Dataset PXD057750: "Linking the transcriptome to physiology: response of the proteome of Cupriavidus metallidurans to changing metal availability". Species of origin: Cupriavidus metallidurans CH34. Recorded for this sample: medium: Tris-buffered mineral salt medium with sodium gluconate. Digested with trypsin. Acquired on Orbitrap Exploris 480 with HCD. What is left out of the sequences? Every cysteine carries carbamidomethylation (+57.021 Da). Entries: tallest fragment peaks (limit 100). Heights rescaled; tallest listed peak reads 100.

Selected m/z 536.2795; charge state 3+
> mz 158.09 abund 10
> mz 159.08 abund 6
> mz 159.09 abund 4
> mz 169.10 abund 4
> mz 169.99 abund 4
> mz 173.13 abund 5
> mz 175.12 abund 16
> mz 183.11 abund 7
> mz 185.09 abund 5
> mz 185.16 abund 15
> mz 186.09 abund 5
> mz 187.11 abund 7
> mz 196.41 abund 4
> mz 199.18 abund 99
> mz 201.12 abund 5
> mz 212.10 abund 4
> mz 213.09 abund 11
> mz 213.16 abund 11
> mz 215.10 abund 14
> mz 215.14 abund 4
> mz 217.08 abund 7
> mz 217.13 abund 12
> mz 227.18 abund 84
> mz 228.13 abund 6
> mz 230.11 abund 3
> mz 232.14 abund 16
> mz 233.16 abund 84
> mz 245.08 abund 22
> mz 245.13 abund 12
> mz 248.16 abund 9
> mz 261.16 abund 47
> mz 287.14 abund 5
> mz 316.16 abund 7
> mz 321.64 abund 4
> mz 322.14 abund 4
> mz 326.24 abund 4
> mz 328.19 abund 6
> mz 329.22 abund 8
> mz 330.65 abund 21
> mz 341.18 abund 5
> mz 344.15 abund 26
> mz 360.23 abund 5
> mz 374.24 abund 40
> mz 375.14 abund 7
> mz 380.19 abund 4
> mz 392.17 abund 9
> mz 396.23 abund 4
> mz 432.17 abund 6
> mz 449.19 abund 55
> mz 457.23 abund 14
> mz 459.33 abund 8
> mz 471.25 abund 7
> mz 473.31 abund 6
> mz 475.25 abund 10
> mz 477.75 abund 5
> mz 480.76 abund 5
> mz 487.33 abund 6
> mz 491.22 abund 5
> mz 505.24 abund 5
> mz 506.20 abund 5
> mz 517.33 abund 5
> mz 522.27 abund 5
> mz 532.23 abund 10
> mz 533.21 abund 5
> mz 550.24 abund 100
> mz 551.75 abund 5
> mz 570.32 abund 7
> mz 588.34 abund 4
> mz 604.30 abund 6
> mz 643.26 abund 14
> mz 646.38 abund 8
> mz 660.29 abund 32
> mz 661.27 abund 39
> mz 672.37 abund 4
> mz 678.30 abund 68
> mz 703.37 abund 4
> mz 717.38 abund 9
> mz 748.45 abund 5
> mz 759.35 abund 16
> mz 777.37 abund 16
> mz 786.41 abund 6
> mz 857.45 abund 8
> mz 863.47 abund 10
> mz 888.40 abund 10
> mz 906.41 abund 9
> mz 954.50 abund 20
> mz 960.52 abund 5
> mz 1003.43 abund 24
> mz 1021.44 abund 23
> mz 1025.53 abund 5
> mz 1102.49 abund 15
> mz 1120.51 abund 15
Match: LLFIVDEVQTGCGR (99%)
Formula: C70H115N19O22S
Mass error: -1.1 ppm
Cleavages seen: 12 of 13
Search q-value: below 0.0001
Taxon: Cupriavidus metallidurans
Order not fixed by the main ion series: none
Matched peaks: 158.09: y1-NH3; 159.08: internal-TG; 175.12: y1; 185.16: internal-IV-CO; 187.11: internal-VD-CO; 199.18: a2; 212.10: internal-QT-H2O; 213.16: internal-IV; 215.10: internal-VD; 217.08: internal-DE-CO; 227.18: b2; 228.13: internal-VQ; 230.11: internal-QT; 232.14: y2; 233.16: internal-LF-CO; 245.08: internal-DE; 261.16: internal-LF; 287.14: internal-QTG; 328.19: internal-IVD; 330.65: y6-H2O++; 344.15: internal-VDE; 360.23: internal-FIV; 374.24: b3; 375.14: y3-NH3; 392.17: y3; 432.17: y4-NH3; 449.19: y4; 457.23: internal-IVDE; 459.33: a4; 473.31: internal-LFIV; 475.25: internal-FIVD; 487.33: b4; 532.23: y5-H2O; 533.21: y5-NH3; 550.24: y5; 551.75: y10-H2O++; 660.29: y6-H2O; 661.27: y6-NH3; 678.30: y6; 759.35: y7-H2O; 777.37: y7; 888.40: y8-H2O; 906.41: y8; 1003.43: y9-H2O; 1021.44: y9; 1102.49: y10-H2O; 1120.51: y10